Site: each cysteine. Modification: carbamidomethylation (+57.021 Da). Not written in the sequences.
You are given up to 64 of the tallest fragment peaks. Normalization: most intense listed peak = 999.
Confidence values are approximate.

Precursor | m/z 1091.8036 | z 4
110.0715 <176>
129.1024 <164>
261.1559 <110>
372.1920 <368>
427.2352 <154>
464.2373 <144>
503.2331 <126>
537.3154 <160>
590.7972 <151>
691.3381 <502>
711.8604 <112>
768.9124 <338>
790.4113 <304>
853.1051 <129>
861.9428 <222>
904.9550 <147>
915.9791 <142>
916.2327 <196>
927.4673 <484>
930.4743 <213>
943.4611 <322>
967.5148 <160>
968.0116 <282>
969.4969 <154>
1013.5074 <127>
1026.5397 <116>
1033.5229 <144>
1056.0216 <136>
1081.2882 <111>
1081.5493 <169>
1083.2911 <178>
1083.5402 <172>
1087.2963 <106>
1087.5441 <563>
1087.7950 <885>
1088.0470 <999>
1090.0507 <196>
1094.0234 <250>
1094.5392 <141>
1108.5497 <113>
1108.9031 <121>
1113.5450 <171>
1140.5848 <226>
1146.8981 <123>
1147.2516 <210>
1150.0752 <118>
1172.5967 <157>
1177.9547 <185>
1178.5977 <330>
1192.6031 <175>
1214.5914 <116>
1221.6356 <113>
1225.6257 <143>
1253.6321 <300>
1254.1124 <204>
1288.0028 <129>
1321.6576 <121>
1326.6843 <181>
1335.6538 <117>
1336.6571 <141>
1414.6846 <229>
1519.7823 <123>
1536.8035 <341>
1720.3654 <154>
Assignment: (pyro)-QFLMSDKPLHLEASLDKEIYYHGEPISVNVHVTNNTNK
Reliability: near certain
Chemical formula: C195H299N51O61S | Calculated mass: 4363.1583 Da | Error: +6.2 ppm | Protein match: Beta-arrestin-1 (ARRB1, P49407) | Organism: Homo sapiens | Neutral mass: 4363.185 Da | Residues the ladder does not order: Q1-L3, S5-K7, P8-H10, L11-E12, A13-D16, G23-E24, P25-I26, S27-V28, T33-T36, N37-K38
Explained peaks:
Imm-H 110.0715
y1-H2O 129.1024
y2 261.1559
b3 372.1920
y8++ 464.2373
b4 503.2331
b10++ 590.7972
y6 691.3381
b12++ 711.8604
y14++ 768.9124
y7 790.4113
y16++ 861.9428
b16++ 904.9550
y8 927.4673
y17++ 930.4743
b24+++ 943.4611
b26+++ 1013.5074
y9 1026.5397
b18++ 1033.5229
b19-NH3++ 1081.5493
p-H2O++++ 1087.2963
p-NH3++++ 1087.5441
p-NH3++++ M+1 1087.7950
p-NH3++++ M+2 1088.0470
b19++ 1090.0507
b29+++ 1113.5450
y10 1140.5848
y20++ 1150.0752
y31+++ 1177.9547
y21++ 1214.5914
y11-H2O 1221.6356
y34+++ 1288.0028
b22++ 1321.6576
y12 1326.6843
b24++ 1414.6846
b26++ 1519.7823
y14 1536.8035

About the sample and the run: The sample was obtained from Homo sapiens. Peptides were generated by digestion with trypsin. Fragmentation = HCD.